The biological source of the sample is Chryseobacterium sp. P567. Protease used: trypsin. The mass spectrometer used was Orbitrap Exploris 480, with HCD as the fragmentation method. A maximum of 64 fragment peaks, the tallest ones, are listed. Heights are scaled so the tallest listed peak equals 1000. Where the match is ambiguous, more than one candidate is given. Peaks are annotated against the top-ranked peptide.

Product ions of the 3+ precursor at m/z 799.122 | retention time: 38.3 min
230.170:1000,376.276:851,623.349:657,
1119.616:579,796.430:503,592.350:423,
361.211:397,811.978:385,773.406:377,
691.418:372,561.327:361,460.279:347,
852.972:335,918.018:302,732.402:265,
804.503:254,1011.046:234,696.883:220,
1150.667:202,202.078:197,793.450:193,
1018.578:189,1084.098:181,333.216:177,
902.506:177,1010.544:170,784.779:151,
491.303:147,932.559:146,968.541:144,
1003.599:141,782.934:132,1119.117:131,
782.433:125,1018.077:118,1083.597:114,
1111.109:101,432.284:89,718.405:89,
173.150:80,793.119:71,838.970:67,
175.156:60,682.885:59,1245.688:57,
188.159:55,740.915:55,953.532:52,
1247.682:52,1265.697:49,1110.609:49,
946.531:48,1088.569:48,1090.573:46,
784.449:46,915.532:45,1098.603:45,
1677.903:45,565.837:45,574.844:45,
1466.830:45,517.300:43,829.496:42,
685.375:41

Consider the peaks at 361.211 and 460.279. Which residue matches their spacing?
Gap of 99.068 observed, consistent with residue mass 99.068 for valine (V).

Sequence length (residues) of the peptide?
Residue count: 15.

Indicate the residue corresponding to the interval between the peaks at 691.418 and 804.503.
The gap comes to 113.085. The residue that fits is leucine or isoleucine (L/I), residue mass 113.084.

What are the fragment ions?
y1+ 376.276
y2+ 491.303
y3+ 592.350
y4+ 691.418
y5+ 804.503
y6+ 932.559
y7+ 1003.599
y8+ 1150.667
y9+ 1265.697
y10++ 811.978
y12++ 918.018
y13++ 968.541
y14++ 1018.077
b1+ 361.211
b2+ 460.279
b3+ 561.327
b5+ 773.406
b6++ 565.837
b7+ 1245.688
b7++ 623.349
b8++ 696.883
b9++ 732.402
b10++ 796.430
b11++ 852.972
b12++ 902.506
b14++ 1010.544
y6-NH3+ 915.532
y9-H2O+ 1247.682
a1+ 333.216
a2+ 432.284
precursor-H2O+++ 793.119
precursor-NH3+++ 793.450
internal PDK[TMT6plex]D 685.375
tag ion 230.170
b14++ 13C 1011.046
y14++ 13C 1018.578

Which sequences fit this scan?
[TMT6plex]-MVTPDK[TMT6plex]DFAQLVTDK[TMT6plex]
P(correct): 0.99